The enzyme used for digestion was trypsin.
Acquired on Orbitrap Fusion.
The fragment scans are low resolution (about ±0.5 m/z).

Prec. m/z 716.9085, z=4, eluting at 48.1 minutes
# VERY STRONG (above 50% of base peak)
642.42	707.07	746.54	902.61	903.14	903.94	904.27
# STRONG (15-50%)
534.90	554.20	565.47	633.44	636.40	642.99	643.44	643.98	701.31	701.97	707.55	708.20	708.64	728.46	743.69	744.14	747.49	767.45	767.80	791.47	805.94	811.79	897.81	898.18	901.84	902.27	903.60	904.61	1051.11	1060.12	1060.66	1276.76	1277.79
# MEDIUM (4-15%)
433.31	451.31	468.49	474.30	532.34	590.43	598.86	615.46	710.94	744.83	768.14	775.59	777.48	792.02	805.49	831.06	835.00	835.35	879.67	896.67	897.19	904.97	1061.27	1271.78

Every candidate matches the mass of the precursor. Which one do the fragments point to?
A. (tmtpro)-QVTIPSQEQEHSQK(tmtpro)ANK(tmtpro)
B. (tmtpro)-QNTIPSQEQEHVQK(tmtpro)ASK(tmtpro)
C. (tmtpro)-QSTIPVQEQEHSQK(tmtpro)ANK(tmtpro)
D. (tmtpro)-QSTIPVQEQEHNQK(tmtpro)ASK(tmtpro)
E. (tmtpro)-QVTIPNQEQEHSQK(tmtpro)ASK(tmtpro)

Pick A, (tmtpro)-QVTIPSQEQEHSQK(tmtpro)ANK(tmtpro). Ion matches (b and y): 23 for A, 7 for B, 18 for C, 11 for D and 11 for E.

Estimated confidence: confident, 99%
Peak labels: b4+ at 746.54 | y10++ at 904.27 | y6++ at 642.42 | y13+++ at 707.55 | b3+ at 633.44 | y13++ at 1060.12 | y3+ at 636.40 | y2+ at 565.47 | b11++ at 791.47 | y4++ at 534.90 | b4+ isotope at 747.49 | y16+++ at 811.79 | b4-H2O+ at 728.46 | y1+ at 451.31 | b2+ at 532.34 | b3-H2O+ at 615.46 | b12++ at 835.35 | y8++ at 775.59 | y7++ at 710.94 | b1+ at 433.31